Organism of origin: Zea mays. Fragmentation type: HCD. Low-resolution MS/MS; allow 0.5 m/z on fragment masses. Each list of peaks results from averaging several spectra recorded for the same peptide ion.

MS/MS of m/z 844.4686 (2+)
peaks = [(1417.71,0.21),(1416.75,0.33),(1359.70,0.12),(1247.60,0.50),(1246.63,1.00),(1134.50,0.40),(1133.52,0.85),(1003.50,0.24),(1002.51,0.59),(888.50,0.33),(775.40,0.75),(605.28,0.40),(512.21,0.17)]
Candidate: SAIGILMNLGLIEESK - 0.65; alternatively SALGILMNLGLIEESK - 0.35
Ion assignments for the leading candidate: y(5) at 605.28; y(7) at 775.40; y(8) at 888.50; y(9) at 1002.51; y(10) at 1133.52; y(11) at 1246.63; y(12) at 1359.70; y(13) at 1416.75; y(9) isotope at 1003.50; y(10) isotope at 1134.50; y(11) isotope at 1247.60; y(13) isotope at 1417.71